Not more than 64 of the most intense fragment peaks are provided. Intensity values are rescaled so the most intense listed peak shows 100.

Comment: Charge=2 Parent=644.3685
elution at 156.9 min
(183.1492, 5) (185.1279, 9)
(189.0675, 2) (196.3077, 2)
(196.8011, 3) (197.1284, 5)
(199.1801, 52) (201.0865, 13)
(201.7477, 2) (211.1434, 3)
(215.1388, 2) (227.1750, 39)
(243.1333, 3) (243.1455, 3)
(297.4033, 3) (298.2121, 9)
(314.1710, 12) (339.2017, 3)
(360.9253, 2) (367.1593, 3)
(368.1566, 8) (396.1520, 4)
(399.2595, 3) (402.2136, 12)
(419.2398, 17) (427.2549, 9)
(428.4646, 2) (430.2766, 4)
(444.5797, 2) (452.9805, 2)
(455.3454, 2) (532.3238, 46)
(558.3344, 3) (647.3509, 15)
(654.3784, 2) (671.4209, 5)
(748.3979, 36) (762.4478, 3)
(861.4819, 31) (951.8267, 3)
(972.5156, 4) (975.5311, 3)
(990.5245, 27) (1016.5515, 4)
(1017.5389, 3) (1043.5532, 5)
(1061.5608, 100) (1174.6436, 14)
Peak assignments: y_3 = 419.2398, y_4 = 532.3238, y_5 = 647.3509, y_6 = 748.3979, y_7 = 861.4819, y_8 = 990.5245, y_9 = 1061.5608, y_10 = 1174.6436, b_2 = 227.1750, b_3 = 298.2121, b_4 = 427.2549, y_3-NH3 = 402.2136, y_8-H2O = 972.5156, y_9-H2O = 1043.5532, a_2 = 199.1801, a_4 = 399.2595, internal LP-CO = 183.1492, internal LA = 185.1279, internal LT-H2O = 197.1284, internal AE = 201.0865, internal LP = 211.1434, internal LT = 215.1388, internal EL = 243.1333, internal LAE = 314.1710
Candidate peptides: {"ILAELTDLPFR": "99%"}
Modifications: none | Elemental formula: C60H98N14O17 | Precursor error: -0.8 ppm | Intensity explained: 87% | Bonds covered: 8 of 10 | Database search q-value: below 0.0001 | From protein: alanine dehydrogenase (CT0650, Q8KEN6) | Precursor neutral mass: 1286.722 Da

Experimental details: The sample derives from Chlorobaculum tepidum TLS. Recorded for this sample: material: whole cell lysate; time: 40 hours post incubation. Enzyme: trypsin. Dissociation method: HCD.